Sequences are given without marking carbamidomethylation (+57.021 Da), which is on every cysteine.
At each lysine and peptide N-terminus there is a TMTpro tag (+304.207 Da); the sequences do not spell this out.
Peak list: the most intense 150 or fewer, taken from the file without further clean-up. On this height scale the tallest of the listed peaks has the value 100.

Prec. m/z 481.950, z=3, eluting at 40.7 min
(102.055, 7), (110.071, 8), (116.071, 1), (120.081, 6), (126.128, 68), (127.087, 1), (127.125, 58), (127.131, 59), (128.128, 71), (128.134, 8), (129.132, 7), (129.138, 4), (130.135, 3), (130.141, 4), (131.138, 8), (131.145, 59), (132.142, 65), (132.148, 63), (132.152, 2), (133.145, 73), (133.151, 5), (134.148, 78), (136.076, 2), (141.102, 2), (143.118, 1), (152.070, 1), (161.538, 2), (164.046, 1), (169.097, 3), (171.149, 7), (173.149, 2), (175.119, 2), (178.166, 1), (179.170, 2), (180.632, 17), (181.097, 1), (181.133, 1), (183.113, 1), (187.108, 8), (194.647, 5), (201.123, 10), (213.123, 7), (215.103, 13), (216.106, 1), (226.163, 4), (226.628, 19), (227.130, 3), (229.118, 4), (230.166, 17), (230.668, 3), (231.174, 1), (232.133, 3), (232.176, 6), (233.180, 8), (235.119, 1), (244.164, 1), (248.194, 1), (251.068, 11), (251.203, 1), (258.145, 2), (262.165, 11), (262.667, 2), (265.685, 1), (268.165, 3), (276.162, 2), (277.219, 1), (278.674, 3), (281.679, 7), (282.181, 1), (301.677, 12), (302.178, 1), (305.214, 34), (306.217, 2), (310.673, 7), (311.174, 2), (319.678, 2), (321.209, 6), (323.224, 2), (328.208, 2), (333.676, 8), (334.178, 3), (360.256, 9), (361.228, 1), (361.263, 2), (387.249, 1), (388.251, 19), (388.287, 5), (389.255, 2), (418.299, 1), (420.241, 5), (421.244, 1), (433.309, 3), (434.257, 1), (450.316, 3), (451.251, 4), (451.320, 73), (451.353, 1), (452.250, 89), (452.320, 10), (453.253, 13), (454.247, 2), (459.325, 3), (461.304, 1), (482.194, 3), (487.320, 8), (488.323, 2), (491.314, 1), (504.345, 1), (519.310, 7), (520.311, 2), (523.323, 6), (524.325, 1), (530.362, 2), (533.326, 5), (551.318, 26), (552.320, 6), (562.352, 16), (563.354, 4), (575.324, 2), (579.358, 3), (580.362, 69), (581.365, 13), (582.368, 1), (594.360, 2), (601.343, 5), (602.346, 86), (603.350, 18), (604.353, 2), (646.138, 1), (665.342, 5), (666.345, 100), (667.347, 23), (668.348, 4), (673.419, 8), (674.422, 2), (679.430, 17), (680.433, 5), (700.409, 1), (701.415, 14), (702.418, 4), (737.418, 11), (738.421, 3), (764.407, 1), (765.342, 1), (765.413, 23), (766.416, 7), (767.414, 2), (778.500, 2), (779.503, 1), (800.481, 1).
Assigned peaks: {"666.345": "b3", "452.250": "b1", "602.346": "b3-CH4SO", "134.148": "reporter ion", "451.320": "y1", "133.145": "reporter ion", "128.128": "reporter ion", "580.362": "y2", "126.128": "reporter ion", "132.142": "reporter ion", "132.148": "reporter ion", "131.145": "reporter ion", "127.131": "reporter ion", "127.125": "reporter ion", "305.214": "whole tag", "551.318": "b2", "765.413": "b4", "667.347": "b3 iso1", "603.350": "b3-CH4SO iso1", "679.430": "y3", "562.352": "y2-H2O", "701.415": "b4-CH4SO", "581.365": "y2 iso1", "215.103": "int(VD)", "453.253": "b1 iso1", "737.418": "a4", "201.123": "int(VE-CO)", "452.320": "y1 iso1", "187.108": "int(VD-CO)", "131.138": "reporter ion", "487.320": "b2-CH4SO", "128.134": "reporter ion", "102.055": "immonium E", "281.679": "y2-H2O²⁺", "766.416": "b4 iso1", "129.132": "reporter ion", "523.323": "a2", "552.320": "b2 iso1", "680.433": "y3 iso1", "133.151": "reporter ion", "668.348": "b3 iso2", "130.141": "reporter ion", "226.163": "y1²⁺", "229.118": "int(VE)", "702.418": "b4-CH4SO iso1", "563.354": "y2-H2O iso1", "129.138": "reporter ion", "433.309": "y1-H2O", "130.135": "reporter ion", "738.421": "a4 iso1", "778.500": "y4", "604.353": "b3-CH4SO iso2", "488.323": "b2-CH4SO iso1", "306.217": "whole tag iso1", "767.414": "b4 iso2", "132.152": "reporter ion", "524.325": "a2 iso1", "216.106": "int(VD) iso1", "800.481": "b5-CH4SO", "282.181": "y2-H2O²⁺ iso1", "582.368": "y2 iso2", "779.503": "y4 iso1"}
Call: M[+15.9949]VDVVEK
How sure: very high, 99%
Competing matches: none
Chemical formula: C51[13C]14H112N10[15N]4O19S; Bond coverage: 6 of 6; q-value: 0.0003; Protein match: DNA replication licensing factor MCM7 (MCM7, P33993); Position in protein: 621-627; Species: Homo sapiens; Precursor neutral mass: 1442.828 Da; Stretches of unproven order: none

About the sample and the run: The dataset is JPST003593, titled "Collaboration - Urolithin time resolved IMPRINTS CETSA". The sample originates from Homo sapiens. Time-resolved IMPRINTS-CETSA was used to profile changes in protein thermal stability and abundance in HEK293 cells treated with urolithin. Cells from three biological replicates treated with DMSO or urolithin for 30 min, 2 h, 6 h and 12 h were heated and multiplexed with TMT16 labels, and each multiplex was fractionated before LC-MS. Experimental condition: strain: HEK293; material: cells; fraction: 8. Proteolysis was carried out with trypsin. Spectra were recorded on Q Exactive using HCD fragmentation.